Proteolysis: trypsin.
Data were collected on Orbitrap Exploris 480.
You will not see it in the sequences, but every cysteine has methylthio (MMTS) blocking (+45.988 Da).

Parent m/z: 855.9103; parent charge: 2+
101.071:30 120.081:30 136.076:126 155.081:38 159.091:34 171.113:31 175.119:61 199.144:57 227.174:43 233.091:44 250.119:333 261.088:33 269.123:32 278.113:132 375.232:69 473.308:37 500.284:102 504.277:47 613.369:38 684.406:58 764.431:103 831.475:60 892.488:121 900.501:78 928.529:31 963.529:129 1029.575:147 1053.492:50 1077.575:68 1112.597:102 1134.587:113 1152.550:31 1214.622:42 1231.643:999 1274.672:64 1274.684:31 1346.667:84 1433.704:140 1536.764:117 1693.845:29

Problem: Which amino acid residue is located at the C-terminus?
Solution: Arginine (R).

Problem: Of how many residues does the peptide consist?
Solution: Length: 15 residues.

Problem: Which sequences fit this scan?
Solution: {"NYSDPGNAQFLESIR": "confident"}

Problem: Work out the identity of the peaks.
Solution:
- imm Q, 101.071
- imm F, 120.081
- imm Y, 136.076
- int PG, 155.081
- y(1)+, 175.119
- a(2)+, 250.119
- b(2)-NH3+, 261.088
- int PGN, 269.123
- b(2)+, 278.113
- y(3)+, 375.232
- y(4)+, 504.277
- y(6)+, 764.431
- y(7)+, 892.488
- y(8)+, 963.529
- y(9)+, 1077.575
- y(10)+, 1134.587
- y(11)-NH3+, 1214.622
- y(11)+, 1231.643
- y(12)+, 1346.667
- y(13)+, 1433.704

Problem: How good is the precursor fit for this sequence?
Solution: Since the calculated m/z is 855.9077, the error works out to +3.0 ppm.

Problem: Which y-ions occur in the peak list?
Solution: y1, y3, y4, y6, y7, y8, y9, y10, y11, y12 and y13.

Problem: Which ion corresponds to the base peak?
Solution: m/z 1231.643 corresponds to y(11)+, i.e. the last 11 residues (PGNAQFLESIR), charge 1+.

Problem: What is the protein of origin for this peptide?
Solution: NSFL1 cofactor p47 (EOD39_19638, A0A444USZ3, Acipenser ruthenus), residues 200 to 214; it is shared, with other genes numbering 1.